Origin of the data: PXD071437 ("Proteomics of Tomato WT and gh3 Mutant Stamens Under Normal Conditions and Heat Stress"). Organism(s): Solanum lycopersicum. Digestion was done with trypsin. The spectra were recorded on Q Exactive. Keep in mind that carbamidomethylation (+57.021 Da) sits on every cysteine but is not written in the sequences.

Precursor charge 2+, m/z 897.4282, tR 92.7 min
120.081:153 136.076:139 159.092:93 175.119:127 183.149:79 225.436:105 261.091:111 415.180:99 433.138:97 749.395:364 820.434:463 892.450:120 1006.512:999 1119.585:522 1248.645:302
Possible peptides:
  MEGDLEIWAGPLSGYR, 0.99
Elemental formula: C80H120N20O25S
Calculated mass: 1792.8454 Da
Precursor error: -2.0 ppm
Bond coverage: 8 of 15
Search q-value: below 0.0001
From protein: Alpha-galactosidase (LOC101249542, A0A3Q7FZP1)
Organism: Solanum lycopersicum
Measured neutral mass: 1792.842 Da
Residues the ladder does not order: M1-E2, G3-D4, G10-Y15
Labelled peaks:
120.081 153 unknown
136.076 139 immonium Y
159.092 93 immonium W
175.119 127 y1
183.149 79 unknown
225.436 105 unknown
261.091 111 b2
415.180 99 EGDL internal
433.138 97 b4
749.395 364 y7
820.434 463 y8
892.450 120 unknown
1006.512 999 y9
1119.585 522 y10
1248.645 302 y11